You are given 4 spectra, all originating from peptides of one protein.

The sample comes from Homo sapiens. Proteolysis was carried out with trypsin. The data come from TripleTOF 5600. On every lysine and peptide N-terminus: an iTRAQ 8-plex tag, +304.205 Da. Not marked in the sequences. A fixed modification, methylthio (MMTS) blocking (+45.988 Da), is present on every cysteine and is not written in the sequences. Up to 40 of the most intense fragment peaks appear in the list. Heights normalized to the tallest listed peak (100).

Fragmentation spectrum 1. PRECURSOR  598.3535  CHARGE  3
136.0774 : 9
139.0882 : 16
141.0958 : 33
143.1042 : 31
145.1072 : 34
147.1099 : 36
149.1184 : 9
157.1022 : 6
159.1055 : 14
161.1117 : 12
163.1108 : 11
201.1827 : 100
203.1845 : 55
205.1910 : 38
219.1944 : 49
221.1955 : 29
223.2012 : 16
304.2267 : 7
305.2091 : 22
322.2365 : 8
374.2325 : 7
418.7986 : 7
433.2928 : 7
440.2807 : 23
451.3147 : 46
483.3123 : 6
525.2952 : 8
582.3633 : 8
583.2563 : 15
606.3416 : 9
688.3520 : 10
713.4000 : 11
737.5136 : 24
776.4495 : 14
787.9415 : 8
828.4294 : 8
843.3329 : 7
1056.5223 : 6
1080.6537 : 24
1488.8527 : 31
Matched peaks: 451.3147 is y1; 582.3633 is y2; 713.4000 is y3; 828.4294 is y4; 1056.5223 is y6; 737.5136 is b1; 418.7986 is b2²⁺; 483.3123 is b3²⁺; 1080.6537 is b4; 606.3416 is b5²⁺
Suggested sequence: KVEDMMK
Confidence: 0.95

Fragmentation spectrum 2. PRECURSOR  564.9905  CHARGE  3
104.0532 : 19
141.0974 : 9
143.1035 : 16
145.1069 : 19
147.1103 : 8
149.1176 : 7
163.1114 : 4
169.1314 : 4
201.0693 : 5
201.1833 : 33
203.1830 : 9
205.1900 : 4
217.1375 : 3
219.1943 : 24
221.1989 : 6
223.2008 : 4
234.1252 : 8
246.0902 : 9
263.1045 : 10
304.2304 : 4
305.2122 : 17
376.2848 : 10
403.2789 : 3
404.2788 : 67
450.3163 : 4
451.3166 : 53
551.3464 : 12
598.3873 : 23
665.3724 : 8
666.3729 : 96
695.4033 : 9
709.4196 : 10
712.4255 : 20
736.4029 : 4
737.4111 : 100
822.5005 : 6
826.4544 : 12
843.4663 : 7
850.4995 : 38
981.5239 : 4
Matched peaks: 451.3166 is y1; 598.3873 is y2; 712.4255 is y3; 843.4663 is y4; 404.2788 is b1; 551.3464 is b2; 666.3729 is b3; 737.4111 is b4; 850.4995 is b5; 695.4033 is y3-NH3; 376.2848 is a1; 709.4196 is a4; 822.5005 is a5; 246.0902 is int. MN; 104.0532 is immonium M; 305.2122 is whole tag
Suggested sequence: VFDAIMNFK
Confidence: 0.99

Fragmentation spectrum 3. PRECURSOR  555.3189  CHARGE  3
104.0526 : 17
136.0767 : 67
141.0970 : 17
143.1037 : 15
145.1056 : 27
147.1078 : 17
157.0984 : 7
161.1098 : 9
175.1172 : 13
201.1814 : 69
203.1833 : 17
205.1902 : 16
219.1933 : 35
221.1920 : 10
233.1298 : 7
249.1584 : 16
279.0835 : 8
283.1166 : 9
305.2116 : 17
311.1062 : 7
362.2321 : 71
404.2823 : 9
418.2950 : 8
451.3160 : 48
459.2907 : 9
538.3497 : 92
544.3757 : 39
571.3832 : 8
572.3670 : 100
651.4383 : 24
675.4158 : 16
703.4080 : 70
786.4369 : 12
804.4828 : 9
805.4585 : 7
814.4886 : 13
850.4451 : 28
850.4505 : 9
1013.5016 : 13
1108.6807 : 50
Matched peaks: 451.3160 is y1; 538.3497 is y2; 651.4383 is y3; 814.4886 is y4; 362.2321 is b1; 459.2907 is b2; 572.3670 is b3; 703.4080 is b4; 850.4451 is b5; 1013.5016 is b6; 544.3757 is a3; 675.4158 is a4; 279.0835 is int. MM[+15.9949]; 311.1062 is int. M[+15.9949]Y; 104.0526 is immonium M; 136.0767 is immonium Y; 305.2116 is whole tag
Suggested sequence: GPLMM[+15.9949]YISK
Confidence: 0.99

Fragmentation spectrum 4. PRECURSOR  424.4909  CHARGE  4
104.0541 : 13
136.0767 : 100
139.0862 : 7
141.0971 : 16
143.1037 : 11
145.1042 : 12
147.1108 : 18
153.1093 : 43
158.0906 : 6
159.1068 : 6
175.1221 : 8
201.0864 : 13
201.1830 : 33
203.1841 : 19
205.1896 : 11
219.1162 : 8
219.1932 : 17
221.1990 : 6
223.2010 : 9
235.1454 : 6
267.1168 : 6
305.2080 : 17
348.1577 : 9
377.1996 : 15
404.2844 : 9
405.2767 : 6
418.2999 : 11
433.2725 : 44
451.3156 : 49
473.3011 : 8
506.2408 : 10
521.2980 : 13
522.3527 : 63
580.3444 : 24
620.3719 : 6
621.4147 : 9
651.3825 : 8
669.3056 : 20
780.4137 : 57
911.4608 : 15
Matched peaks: 451.3156 is y1; 522.3527 is y2; 621.4147 is y3; 433.2725 is b1; 580.3444 is b2; 651.3825 is b3; 780.4137 is b4; 911.4608 is b5; 405.2767 is a1; 201.0864 is int. AE; 348.1577 is int. FAE; 104.0541 is immonium M; 136.0767 is immonium Y
Suggested sequence: QFAEMYVAK
Confidence: 0.99

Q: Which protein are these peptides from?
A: Elongation factor 2 (EEF2, P13639).

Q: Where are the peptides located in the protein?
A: QFAEMYVAK (227-235), KVEDMMK (252-258), VFDAIMNFK (300-308), GPLMMYISK (392-400).

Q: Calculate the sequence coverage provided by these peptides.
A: 34 of 858 residues covered (4%).